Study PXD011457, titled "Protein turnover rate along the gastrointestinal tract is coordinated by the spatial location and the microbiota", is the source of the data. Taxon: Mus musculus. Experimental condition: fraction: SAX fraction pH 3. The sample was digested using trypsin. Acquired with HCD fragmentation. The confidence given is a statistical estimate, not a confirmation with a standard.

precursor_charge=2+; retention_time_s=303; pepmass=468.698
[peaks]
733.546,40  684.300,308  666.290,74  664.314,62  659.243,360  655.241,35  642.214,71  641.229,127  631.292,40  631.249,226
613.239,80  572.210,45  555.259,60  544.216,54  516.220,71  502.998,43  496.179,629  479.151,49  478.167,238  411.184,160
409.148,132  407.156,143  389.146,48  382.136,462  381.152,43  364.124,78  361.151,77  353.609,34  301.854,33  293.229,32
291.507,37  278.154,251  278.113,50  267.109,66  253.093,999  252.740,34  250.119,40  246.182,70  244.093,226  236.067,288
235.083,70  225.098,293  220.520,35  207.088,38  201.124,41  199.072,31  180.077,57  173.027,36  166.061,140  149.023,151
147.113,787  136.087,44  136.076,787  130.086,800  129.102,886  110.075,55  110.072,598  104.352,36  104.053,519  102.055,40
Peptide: DHENYMK
Confidence: 0.99
Formula: C39H57N11O14S
Matched intensity: 84%
Bonds covered: 6 of 6
From protein: Protein-L-isoaspartate O-methyltransferase domain-containing protein 1 (Pcmtd1, P59913)
Organism: Mus musculus
Observed mass: 935.381 Da
What each peak is: imm E (102.055) | imm M (104.053) | imm H (110.072) | y1-H2O (129.102) | y1-NH3 (130.086) | imm Y (136.076) | y1 (147.113) | a2 (225.098) | b2-H2O (235.083) | internal-EN (244.093) | internal-NY-CO (250.119) | b2 (253.093) | internal-HE (267.109) | internal-NY (278.113) | y2 (278.154) | b3-H2O (364.124) | internal-HEN (381.152) | b3 (382.136) | internal-ENY-H2O (389.146) | internal-ENY (407.156) | y6++ (411.184) | b4-H2O (478.167) | b4-NH3 (479.151) | b4 (496.179) | internal-HENY (544.216) | y4 (555.259) | a5 (631.249) | b5-H2O (641.229) | b5-NH3 (642.214) | b5 (659.243) | y5-H2O (666.290) | y5 (684.300)